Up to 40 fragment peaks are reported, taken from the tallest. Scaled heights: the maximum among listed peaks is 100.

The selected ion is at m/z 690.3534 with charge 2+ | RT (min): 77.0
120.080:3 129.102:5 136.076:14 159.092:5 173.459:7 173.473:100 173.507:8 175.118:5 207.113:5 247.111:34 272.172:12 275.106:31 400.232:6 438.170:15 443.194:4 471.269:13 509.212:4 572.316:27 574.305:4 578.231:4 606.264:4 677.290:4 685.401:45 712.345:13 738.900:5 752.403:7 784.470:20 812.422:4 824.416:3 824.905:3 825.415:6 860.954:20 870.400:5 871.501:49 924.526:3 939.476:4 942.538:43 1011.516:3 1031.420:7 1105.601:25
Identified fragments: 175.118 -> y1 +R; 272.172 -> y2 +P; 400.232 -> y3 +Q; 471.269 -> y4 +A; 572.316 -> y5 +T; 685.401 -> y6 +L; 784.470 -> y7 +V; 871.501 -> y8 +S; 942.538 -> y9 +A; 1105.601 -> y10 +Y; 275.106 -> b2 +C(+58.01)L; 438.170 -> b3 +Y; 509.212 -> b4 +A; 924.526 -> y9-H2O; 578.231 -> b5-H2O; 247.111 -> a2; 136.076 -> immonium Y
Candidate peptides:
1) C(+58.01)LYASVLTAQPR 0.99
Error: +0.6 ppm | Neutral mass: 1378.692 Da

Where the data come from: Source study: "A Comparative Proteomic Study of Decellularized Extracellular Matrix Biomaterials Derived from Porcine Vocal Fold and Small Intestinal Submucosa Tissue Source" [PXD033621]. The origin of the sample is Sus scrofa. enzyme=trypsin. Instrument = Orbitrap Fusion.